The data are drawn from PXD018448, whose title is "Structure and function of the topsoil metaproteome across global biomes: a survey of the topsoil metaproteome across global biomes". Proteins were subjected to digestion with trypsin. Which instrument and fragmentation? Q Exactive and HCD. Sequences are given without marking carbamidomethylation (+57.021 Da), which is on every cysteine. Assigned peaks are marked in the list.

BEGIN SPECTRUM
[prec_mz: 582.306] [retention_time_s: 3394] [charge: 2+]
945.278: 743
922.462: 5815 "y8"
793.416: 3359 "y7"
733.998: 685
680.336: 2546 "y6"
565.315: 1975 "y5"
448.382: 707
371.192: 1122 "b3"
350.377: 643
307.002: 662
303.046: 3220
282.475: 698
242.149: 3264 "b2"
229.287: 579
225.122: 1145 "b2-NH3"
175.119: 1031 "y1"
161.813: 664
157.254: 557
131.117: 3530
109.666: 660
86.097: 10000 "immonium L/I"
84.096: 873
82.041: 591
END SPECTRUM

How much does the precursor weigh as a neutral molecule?
Subtract 1.00728 from the m/z and multiply the result by 2: 1162.597 Da.

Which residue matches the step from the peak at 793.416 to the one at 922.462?
Peak-to-peak difference 129.046; matches glutamate (E), residue mass 129.043.

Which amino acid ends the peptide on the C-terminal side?
R = arginine.

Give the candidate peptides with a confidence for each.
1) LQELDGSVFR [near certain]

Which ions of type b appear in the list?
b2 and b3.

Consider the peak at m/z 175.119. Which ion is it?
m/z 175.119 is due to y1, that is, the last residue (R), charge 1+.

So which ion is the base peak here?
The identity of the m/z 86.097 peak is immonium L/I: the immonium ion of leucine or isoleucine.

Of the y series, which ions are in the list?
y1, y5, y6, y7 and y8.